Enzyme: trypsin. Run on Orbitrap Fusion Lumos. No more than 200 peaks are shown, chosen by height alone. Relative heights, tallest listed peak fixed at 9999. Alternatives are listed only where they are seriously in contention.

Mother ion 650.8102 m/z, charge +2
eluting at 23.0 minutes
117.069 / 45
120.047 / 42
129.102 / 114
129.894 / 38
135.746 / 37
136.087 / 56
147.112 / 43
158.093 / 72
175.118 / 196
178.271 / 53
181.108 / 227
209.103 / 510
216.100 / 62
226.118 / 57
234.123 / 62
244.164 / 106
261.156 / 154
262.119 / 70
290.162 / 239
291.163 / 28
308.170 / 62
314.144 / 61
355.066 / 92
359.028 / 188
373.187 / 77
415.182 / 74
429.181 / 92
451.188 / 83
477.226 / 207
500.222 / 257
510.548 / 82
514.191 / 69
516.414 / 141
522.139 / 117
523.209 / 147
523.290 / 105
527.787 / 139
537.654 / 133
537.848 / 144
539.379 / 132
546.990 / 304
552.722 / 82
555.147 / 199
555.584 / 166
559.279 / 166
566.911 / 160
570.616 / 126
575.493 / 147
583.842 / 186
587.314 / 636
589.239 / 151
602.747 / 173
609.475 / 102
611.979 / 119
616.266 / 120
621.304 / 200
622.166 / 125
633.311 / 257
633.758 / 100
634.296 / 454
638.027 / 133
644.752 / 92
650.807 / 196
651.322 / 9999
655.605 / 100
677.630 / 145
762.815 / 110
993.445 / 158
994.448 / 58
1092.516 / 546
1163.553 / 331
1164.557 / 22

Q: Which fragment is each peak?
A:
* 147.112 = y1
* 261.156 = y2
* 477.226 = y4
* 993.445 = y9
* 1092.516 = y10
* 1163.553 = y11
* 209.103 = b2
* 308.170 = b3
* 129.102 = y1-H2O
* 290.162 = b3-H2O
* 181.108 = a2
* 650.807 = parent 2+
* 291.163 = b3-H2O iso1
* 994.448 = y9 iso1
* 1164.557 = y11 iso1

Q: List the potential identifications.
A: HAVESTAQSENK
Assignment confidence: confident, 99%

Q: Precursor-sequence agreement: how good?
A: The error is +0.3 ppm relative to the theoretical m/z of 650.8100.

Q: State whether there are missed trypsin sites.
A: No site was missed.

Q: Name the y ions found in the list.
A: y1, y2, y4, y9, y10 and y11.

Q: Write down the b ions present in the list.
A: b2 and b3.